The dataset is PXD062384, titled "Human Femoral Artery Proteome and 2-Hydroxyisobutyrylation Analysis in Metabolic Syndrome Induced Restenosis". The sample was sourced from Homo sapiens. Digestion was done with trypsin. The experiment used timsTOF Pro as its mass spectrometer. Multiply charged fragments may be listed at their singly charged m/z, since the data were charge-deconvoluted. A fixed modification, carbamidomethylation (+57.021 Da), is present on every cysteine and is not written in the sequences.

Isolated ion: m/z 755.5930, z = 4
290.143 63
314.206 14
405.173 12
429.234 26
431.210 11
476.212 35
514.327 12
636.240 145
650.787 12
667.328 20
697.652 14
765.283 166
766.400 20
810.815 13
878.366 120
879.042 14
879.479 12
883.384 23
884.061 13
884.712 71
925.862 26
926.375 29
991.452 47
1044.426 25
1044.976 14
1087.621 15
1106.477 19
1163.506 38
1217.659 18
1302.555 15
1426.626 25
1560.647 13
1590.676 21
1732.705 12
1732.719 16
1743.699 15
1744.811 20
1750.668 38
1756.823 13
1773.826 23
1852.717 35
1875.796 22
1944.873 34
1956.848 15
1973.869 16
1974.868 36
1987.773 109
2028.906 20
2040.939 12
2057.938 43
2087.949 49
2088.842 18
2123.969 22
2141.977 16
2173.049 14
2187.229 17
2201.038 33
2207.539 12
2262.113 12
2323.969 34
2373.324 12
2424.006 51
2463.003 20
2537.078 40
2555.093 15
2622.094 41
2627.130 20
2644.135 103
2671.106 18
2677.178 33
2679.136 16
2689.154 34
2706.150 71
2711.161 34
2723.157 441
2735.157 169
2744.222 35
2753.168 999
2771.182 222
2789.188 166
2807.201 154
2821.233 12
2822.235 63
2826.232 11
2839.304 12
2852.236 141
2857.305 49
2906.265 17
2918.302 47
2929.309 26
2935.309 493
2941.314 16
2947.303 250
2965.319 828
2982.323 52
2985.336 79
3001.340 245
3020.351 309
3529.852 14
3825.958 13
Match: LVTDLTK[Hex]VHTECCHGDLLECADDR 90%
Molecular formula: C122H199N35O48S3
Calculated mass: 3018.3369 Da
Share of listed intensity explained: 19%
Backbone bonds with an ion: 17 of 23
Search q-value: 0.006
From protein: Albumin (ALB, P02768)
Organism: Homo sapiens
Matched peaks: y2 at 290.143, b3 at 314.206, y3 at 405.173, b4 at 429.234, y4 at 476.212, y5 at 636.240, y11^2 at 650.787, y6 at 765.283, y13^2 at 810.815, y7 at 878.366, y15^2 at 925.862, y8 at 991.452, y9 at 1106.477, y10 at 1163.506, y16 at 1987.773, b16 at 2028.906, b17-H2O at 2123.969, b17 at 2141.977, y21-NH3 at 2689.154, y21 at 2706.150, y22-H2O at 2789.188, y22 at 2807.201, y23 at 2906.265